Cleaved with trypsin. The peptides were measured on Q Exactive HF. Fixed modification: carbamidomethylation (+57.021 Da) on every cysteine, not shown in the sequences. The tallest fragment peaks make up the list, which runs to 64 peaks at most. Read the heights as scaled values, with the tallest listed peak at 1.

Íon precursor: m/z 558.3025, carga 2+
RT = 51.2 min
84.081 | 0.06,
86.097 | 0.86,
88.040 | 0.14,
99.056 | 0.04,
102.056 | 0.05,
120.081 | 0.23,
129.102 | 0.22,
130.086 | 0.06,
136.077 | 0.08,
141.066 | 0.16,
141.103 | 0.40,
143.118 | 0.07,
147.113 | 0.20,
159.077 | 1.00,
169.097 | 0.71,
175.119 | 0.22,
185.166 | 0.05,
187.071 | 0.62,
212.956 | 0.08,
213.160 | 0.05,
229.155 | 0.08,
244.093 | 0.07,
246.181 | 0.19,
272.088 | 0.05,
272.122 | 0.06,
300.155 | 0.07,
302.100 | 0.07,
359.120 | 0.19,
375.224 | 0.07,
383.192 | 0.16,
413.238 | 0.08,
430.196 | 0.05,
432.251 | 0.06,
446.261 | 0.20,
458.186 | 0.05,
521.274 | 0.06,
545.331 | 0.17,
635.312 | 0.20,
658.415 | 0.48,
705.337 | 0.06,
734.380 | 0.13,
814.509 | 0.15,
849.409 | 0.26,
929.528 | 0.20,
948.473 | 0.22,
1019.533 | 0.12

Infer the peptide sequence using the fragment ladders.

The precursor, m/z 558.3025 with charge state 2+, has neutral mass 1114.590 Da.

y series, read from the C-terminus, starting from water plus a proton (19.018):
y1 147.113: +128.095 = K
y2 246.181: +99.068 = V
y3 375.224: +129.043 = E
y4 446.261: +71.037 = A
y5 545.331: +99.070 = V
y6 658.415: +113.084 = L/I
y? 814.509: +156.094 = possibly R, or G + V
y? 929.528: +115.019 = D
From the last y ion to the intact peptide (MH+): 186.07 = possibly W, or A + D, or E + G

b ladder, read from the N-terminal end, beginning with a proton (1.007):
b? 187.071: +186.064 = possibly W, or A + D, or E + G
b? 302.100: +115.029 = D
b? 359.120: +57.020 = G
b? 458.186: +99.066 = V

So far the sequence reads <gap 186.064>DGVLVAEVK, with masses in place of the unread parts. Any L could be I.

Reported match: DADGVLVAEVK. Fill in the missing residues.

186.064 Da is DA, whose residues add up to 186.064.
Whole peptide: calculated 1114.587 Da, measured 1114.590.

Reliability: 99%
Labelled peaks: {"159.077": "a2", "86.097": "Imm-L/I", "187.071": "b2", "658.415": "y6", "129.102": "y1-H2O", "929.528": "y9", "147.113": "y1", "446.261": "y4", "246.181": "y2", "359.120": "b4", "545.331": "y5", "814.509": "y8", "88.040": "a1", "229.155": "y2-NH3", "413.238": "int(LVAE)", "244.093": "int(ADG)", "300.155": "int(VAE)", "302.100": "b3", "375.224": "y3", "272.122": "int(DGV)", "130.086": "y1-NH3", "84.081": "Imm-K-NH3", "430.196": "a5", "213.160": "int(VL)", "102.056": "Imm-E", "458.186": "b5", "185.166": "int(VL-CO)"}